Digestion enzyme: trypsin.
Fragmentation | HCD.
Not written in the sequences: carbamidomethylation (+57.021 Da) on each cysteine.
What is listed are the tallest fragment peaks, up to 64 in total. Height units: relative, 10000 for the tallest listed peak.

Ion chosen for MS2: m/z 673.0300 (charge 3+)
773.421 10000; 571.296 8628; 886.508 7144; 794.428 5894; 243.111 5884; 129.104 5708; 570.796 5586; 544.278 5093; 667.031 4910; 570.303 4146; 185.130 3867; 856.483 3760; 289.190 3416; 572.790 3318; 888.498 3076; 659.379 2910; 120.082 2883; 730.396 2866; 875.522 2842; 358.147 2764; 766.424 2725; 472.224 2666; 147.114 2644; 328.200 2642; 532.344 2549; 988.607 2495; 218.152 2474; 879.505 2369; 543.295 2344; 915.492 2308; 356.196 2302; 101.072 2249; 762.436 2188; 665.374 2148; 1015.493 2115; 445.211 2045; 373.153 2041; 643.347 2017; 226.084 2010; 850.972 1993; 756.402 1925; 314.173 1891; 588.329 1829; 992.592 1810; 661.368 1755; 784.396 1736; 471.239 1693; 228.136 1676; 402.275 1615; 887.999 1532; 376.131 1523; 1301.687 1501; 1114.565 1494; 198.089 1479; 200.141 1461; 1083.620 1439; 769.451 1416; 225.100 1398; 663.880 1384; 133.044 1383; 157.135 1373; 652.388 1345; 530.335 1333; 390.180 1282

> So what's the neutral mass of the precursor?
It is 2016.068 Da, since (m/z − 1.00728) × 3 gives that value.

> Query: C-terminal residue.
K, lysine.

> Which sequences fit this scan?
QNFVVKGDSGVLNEQIAAK (0.90)

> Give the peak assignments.
101.07 [a1+] | 120.08 [F immonium] | 129.10 [y1-H2O+] | 147.11 [y1+] | 157.14 [int(IA-CO)] | 185.13 [int(IA)] | 200.14 [y2-H2O+] | 218.15 [y2+] | 225.10 [b2-H2O+] | 226.08 [b2-NH3+] | 228.14 [int(LN)] | 243.11 [b2+] | 289.19 [y3+] | 373.15 [b3-NH3+] | 390.18 [b3+] | 402.28 [y4+] | 471.24 [b4-H2O+] | 472.22 [b4-NH3+] | 530.34 [y5+] | 571.30 [b5-NH3+] | 659.38 [y6+] | 667.03 [parent-H2O+++] | 773.42 [y7+] | 886.51 [y8+] | 888.00 [y17++] | 888.50 [y17++ iso1] | 1015.49 [b10-NH3+] | 1114.57 [b11-NH3+] | 1301.69 [y13+]

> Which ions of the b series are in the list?
b2 and b3.

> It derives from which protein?
Zinc finger and BTB domain-containing protein 24 (ZBTB24, O43167), residues 196 to 214.

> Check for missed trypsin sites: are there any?
1, namely after K6.

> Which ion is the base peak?
At m/z 773.421: y7+, corresponding to the last 7 residues (NEQIAAK), charge 1+.